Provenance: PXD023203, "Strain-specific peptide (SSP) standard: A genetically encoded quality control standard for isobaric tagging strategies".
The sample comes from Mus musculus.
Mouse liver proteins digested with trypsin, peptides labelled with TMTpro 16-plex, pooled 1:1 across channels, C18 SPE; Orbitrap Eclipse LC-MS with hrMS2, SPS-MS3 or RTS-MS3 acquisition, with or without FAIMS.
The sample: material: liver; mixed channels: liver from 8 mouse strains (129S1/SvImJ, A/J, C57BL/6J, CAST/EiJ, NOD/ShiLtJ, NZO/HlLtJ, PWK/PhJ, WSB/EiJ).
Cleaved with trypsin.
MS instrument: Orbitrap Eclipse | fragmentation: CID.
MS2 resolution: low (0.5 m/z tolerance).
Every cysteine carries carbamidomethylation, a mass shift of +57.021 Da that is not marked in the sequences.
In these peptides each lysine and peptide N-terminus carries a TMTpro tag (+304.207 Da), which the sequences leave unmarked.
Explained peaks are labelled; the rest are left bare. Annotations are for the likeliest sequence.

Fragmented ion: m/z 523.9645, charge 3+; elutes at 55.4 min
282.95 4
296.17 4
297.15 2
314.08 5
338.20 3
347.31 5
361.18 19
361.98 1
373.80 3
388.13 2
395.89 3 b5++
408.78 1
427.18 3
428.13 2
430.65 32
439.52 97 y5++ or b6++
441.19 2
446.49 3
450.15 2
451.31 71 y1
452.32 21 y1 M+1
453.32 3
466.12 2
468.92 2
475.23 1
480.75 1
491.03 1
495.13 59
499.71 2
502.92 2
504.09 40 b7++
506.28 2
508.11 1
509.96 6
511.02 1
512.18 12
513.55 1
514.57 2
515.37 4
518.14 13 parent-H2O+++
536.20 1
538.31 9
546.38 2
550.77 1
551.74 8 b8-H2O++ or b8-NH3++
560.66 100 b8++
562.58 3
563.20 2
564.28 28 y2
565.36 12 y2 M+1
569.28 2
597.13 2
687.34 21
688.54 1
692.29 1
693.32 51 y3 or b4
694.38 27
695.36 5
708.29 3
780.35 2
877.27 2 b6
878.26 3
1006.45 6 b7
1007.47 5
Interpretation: GEAMPSELK
Match confidence: near certain
Elemental formula: C56[13C]14H118N12[15N]4O21S | Cleavages seen: 4 of 8 | Protein's organism: Mus musculus | Neutral mass: 1568.872 Da | Order taken from the database: G1-P5